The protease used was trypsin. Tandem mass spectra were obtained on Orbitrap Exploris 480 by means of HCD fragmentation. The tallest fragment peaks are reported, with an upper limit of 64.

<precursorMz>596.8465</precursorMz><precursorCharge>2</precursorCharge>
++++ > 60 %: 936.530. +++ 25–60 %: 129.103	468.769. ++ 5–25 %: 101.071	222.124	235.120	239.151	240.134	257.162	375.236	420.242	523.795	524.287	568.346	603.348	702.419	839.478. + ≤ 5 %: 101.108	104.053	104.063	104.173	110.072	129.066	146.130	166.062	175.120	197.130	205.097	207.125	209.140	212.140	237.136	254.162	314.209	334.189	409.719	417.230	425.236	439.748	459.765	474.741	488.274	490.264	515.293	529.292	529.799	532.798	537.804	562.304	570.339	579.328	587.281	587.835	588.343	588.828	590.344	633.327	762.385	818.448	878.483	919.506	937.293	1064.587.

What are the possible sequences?
- KQPHVIDISR [0.99]

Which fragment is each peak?
101.07 (Imm-Q), 101.11 (a1), 110.07 (Imm-H), 175.12 (y1), 207.13 (int PH-CO), 209.14 (int HV-CO), 235.12 (int PH), 237.14 (int HV), 239.15 (b2-H2O), 240.13 (b2-NH3), 257.16 (b2), 334.19 (int PHV), 375.24 (y3), 420.24 (y7^2+), 459.77 (y8-H2O^2+), 468.77 (y8^2+), 490.26 (y4), 523.80 (y9-H2O^2+), 524.29 (y9-NH3^2+), 532.80 (y9^2+), 562.30 (int PHVID), 587.84 (prec-H2O^2+), 590.34 (b5), 603.35 (y5), 702.42 (y6), 818.45 (b7), 839.48 (y7), 919.51 (y8-NH3), 936.53 (y8), 1064.59 (y9)

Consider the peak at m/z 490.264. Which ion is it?
The m/z 490.264 peak is y4, meaning the last 4 residues (DISR), charge 1+.

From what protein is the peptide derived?
NADH-quinone oxidoreductase subunit F (SAMN02745219_03254, A0A1M6LVU7, Desulfofundulus thermosubterraneus), residues 622 to 631.

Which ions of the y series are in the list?
y1, y3, y4, y5, y6, y7, y8 and y9.